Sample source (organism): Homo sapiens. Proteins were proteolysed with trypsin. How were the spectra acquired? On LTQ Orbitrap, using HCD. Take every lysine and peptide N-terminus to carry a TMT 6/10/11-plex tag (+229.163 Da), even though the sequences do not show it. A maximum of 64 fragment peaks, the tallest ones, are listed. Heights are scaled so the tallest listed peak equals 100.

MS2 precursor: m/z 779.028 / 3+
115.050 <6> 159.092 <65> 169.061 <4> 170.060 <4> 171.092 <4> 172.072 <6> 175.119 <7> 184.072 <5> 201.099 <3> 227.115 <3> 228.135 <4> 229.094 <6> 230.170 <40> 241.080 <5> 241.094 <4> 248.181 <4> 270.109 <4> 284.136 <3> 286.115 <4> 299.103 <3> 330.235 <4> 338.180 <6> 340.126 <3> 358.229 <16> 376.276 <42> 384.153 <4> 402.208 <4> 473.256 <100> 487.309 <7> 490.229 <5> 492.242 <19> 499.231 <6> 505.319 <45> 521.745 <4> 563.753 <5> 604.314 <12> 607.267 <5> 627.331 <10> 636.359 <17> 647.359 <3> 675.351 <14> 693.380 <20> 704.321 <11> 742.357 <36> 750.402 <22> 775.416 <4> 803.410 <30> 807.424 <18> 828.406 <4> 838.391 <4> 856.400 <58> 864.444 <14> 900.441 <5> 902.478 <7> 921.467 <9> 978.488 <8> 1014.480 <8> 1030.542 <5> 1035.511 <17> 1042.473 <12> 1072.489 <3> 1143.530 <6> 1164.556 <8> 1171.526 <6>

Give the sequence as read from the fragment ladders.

In neutral form, the 3+ precursor at m/z 779.028 has a mass of 2334.062 Da.

Here is the y series, read from the C-terminus and starting from water plus a proton (19.018):
y1 376.276: +357.258 = K(+229.16)
y2 505.319: +129.043 = E
y3 636.359: +131.040 = M
y4 693.380: +57.021 = G
y5 750.402: +57.022 = G
y6 807.424: +57.022 = G
y7 864.444: +57.020 = G
y8 921.467: +57.023 = G
y9 978.488: +57.021 = G
y10 1035.511: +57.023 = G
y11 1164.556: +129.045 = E
MH+ - last y ion: 1170.51 = residues left unassigned

b fragments, read from the N-terminus, starting with one proton (1.007):
b1 358.229: +357.222 = Q with the terminal +229.16
b2 473.256: +115.027 = D
b4 627.331: +154.075 = possibly G + P
b5 742.357: +115.026 = D
b6 856.400: +114.043 = N
b7 1042.473: +186.073 = W
b8 1171.526: +129.053 = E

These steps get as far as QD<154.075>DNWEEGGGGGGGMEK, leaving the gaps open.

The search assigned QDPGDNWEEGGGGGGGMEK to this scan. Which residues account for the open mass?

154.075 = PG (calculated 154.074)
Its calculated mass is 2334.059 Da, and the precursor gives 2334.062.

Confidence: 99%
Fragment annotation:
* 376.276 = y1 +K
* 505.319 = y2 +E
* 636.359 = y3 +M
* 693.380 = y4 +G
* 750.402 = y5 +G
* 807.424 = y6 +G
* 864.444 = y7 +G
* 921.467 = y8 +G
* 978.488 = y9 +G
* 1035.511 = y10 +G
* 1164.556 = y11 +E
* 358.229 = b1 +Q
* 473.256 = b2 +D
* 627.331 = b4 +PG
* 742.357 = b5 +D
* 856.400 = b6 +N
* 1042.473 = b7 +W
* 1171.526 = b8 +E
* 487.309 = y2-H2O
* 838.391 = b6-H2O
* 330.235 = a1
* 828.406 = a6
* 1014.480 = a7
* 1143.530 = a8
* 115.050 = int GG
* 172.072 = int GGG
* 229.094 = int GGGG
* 270.109 = int DPG
* 384.153 = int PGDN
* 159.092 = imm. W
* 230.170 = whole tag